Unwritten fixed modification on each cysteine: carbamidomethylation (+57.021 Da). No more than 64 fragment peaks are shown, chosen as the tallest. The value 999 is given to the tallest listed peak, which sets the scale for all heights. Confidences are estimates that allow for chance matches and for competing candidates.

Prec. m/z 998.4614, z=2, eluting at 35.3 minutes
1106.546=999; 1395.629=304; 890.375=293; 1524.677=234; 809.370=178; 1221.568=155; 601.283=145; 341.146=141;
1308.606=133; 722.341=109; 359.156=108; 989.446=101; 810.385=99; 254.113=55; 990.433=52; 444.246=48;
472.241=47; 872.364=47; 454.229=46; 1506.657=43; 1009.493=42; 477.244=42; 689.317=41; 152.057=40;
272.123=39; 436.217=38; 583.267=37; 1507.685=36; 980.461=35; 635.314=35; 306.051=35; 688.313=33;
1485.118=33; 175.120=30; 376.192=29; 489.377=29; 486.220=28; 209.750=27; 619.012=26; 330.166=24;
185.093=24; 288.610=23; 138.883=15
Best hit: PSSSIESSDPSLSSSATSNR, probability 0.99
Monoisotopic mass: 1994.9029 Da; Error: +2.7 ppm; Taxon: Homo sapiens; Precursor neutral mass: 1994.908 Da; Order not shown by the fragments: P1-S2, S11-L12, S15-A16, S18-N19
Fragment assignments:
1106.546 y11
1395.629 y14
890.375 b9
1524.677 y15
809.370 y8
1221.568 y12
601.283 b6
341.146 b4-18
1308.606 y13
722.341 y7
359.156 b4
989.446 precursor-18^2+
810.385 y16-18^2+
254.113 b3-18
444.246 a5
472.241 b5
872.364 b9-18
454.229 b5-18
1506.657 y15-18
1009.493 y10
477.244 y4
689.317 y14-18^2+
272.123 b3
583.267 b6-18
635.314 y6
688.313 b7
175.120 y1
376.192 y3
330.166 SIE internal
185.093 b2

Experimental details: The sample was taken from Homo sapiens. Recorded for this sample: material: peripheral blood mononuclear cell nuclear extract; treatment: none (nuclear proteome); extract: nuclear extract, FASP digest; method: label-free, SAX fractionation; fraction: SAX pH 3. The method of fragmentation was HCD.